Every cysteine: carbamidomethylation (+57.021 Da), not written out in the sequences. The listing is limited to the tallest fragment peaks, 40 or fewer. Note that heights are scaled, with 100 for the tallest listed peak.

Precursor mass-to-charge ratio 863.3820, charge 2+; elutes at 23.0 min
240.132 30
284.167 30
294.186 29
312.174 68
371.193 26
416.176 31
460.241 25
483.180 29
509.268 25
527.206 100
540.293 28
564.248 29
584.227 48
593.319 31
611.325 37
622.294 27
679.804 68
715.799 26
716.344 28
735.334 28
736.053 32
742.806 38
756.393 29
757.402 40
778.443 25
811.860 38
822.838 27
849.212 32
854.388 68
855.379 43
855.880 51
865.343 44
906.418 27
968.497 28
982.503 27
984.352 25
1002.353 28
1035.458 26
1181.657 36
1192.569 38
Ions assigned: y2 +HR = 312.174; y4 +DI = 540.293; y5 +A = 611.325; y9 = 982.503; y11++ +TC = 622.294; y12++ +D = 679.804; b4 = 483.180; b5 +T = 584.227; b9 = 1002.353; y5-H2O = 593.319; b9-H2O = 984.352
What it could be:
1. (pyro)-QQQDTCNSGIADIHR	0.99
PTMs: cyclisation to pyroglutamate on the N-terminus
Mass error: -2.4 ppm
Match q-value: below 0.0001
From protein: Protein TASOR (TASOR, Q9UK61)
Position in protein: 756-770
Organism: Homo sapiens
Stretches of unproven order: Q1-Q3, N7-G9, D12-I13, H14-R15

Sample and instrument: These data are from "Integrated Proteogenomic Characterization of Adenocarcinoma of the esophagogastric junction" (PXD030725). Sample from Homo sapiens. Sample conditions: material: esophagogastric junction tissue. Proteolysis: trypsin. Which instrument? autoflex.